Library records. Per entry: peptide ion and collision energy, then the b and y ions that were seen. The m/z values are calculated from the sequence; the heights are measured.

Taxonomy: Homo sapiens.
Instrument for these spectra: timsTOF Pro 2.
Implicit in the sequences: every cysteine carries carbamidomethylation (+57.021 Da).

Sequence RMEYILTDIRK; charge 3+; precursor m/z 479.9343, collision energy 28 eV
416.298 88 y3
531.325 74 y4
580.255 89 b4
632.373 53 y5
693.339 100 b5
745.457 88 y6
806.423 53 b6
858.541 87 y7

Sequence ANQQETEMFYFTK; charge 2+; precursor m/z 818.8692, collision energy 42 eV
248.160 35 y2
314.146 34 b3
395.229 52 y3
442.204 100 b4
558.292 49 y4
571.247 17 b5
672.295 33 b6
705.361 47 y5
801.337 45 b7
836.401 42 y6
965.444 50 y7
1066.491 36 y8
1195.534 65 y9
1323.593 41 y10
1451.651 19 y11

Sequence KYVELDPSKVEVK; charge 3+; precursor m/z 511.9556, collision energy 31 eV
246.181 31 y2
375.224 22 y3
393.740 100 y7(2+)
451.253 95 y8(2+)
474.292 23 y4
507.795 39 y9(2+)
520.277 33 b4
572.316 31 y10(2+)
580.322 56 b10(2+)
602.387 51 y5
621.851 11 y11(2+)
633.361 9 b5
644.843 38 b11(2+)
689.419 65 y6
703.382 41 y12(2+)
748.388 38 b6
786.472 60 y7
901.499 16 y8
932.472 31 b8
1014.583 46 y9
1143.626 45 y10
1242.694 19 y11
1288.678 26 b11

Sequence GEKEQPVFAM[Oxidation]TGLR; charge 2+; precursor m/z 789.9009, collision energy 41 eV
315.166 89 b3
345.224 45 y3
444.209 57 b4
446.272 86 y4
572.267 60 b5
664.345 54 y6
768.389 100 b7
811.413 36 y7
986.494 33 b9
1007.534 78 y9
1133.530 30 b10
1135.593 44 y10
1264.635 10 y11

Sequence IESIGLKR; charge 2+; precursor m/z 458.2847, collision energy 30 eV
243.134 60 b2
303.214 29 y2
330.166 23 b3
473.319 42 y4
586.404 30 y5
613.356 14 b6
673.436 53 y6
802.478 100 y7

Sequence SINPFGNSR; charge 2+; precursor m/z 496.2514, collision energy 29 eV
315.166 25 b3
433.215 86 y4
580.284 22 y5
677.337 100 y6
791.379 40 y7

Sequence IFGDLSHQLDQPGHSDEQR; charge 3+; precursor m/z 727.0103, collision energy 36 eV
261.160 73 b2
432.220 64 y3
433.208 61 b4
527.239 81 y9(2+)
546.292 44 b5
634.279 48 y5
676.336 64 b12(2+)
770.383 28 b7
828.359 50 y7
873.911 62 y15(2+)
898.442 100 b8
925.412 40 y8
959.936 50 y17(2+)
1011.526 54 b9
1033.470 43 y18(2+)
1053.471 34 y9
1126.553 35 b10
1254.611 33 b11

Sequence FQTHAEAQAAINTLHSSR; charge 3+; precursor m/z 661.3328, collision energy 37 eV
243.625 40 y4(2+)
276.134 58 b2
350.690 83 y6(2+)
377.182 49 b3
407.712 54 y7(2+)
457.212 71 b8(2+)
464.254 42 y8(2+)
486.242 50 y4
492.730 54 b9(2+)
499.773 61 y9(2+)
514.241 57 b4
528.249 40 b10(2+)
584.791 78 b11(2+)
599.320 29 y11(2+)
599.326 100 y5
634.839 39 y12(2+)
641.812 65 b12(2+)
692.336 79 b13(2+)
700.374 54 y6
714.321 53 b6
734.879 34 y14(2+)
785.358 43 b7
803.408 33 y15(2+)
814.417 98 y7
817.408 74 b15(2+)
853.932 42 y16(2+)
904.440 35 b17(2+)
913.416 49 b8
917.961 6 y17(2+)
927.501 31 y8
984.453 35 b9
998.538 33 y9
1055.490 40 b10
1069.575 25 y10
1168.575 15 b11
1197.633 31 y11

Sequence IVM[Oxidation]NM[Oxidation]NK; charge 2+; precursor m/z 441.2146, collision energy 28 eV
408.191 39 y3
474.238 43 b4
522.234 5 y4
621.273 29 b5
669.269 63 y5
768.338 100 y6

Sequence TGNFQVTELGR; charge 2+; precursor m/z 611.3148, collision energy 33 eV
232.140 25 y2
273.119 70 b3
345.224 44 y3
420.188 35 b4
474.267 31 y4
548.246 11 b5
575.315 26 y5
647.315 31 b6
674.383 100 y6
802.442 56 y7
949.510 46 y8
1063.553 20 y9
1120.575 30 y10

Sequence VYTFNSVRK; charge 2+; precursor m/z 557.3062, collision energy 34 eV
263.139 34 b2
364.187 41 b3
402.282 41 y3
489.314 20 y4
603.357 72 y5
625.298 51 b5
750.426 49 y6
851.473 100 y7
1014.537 55 y8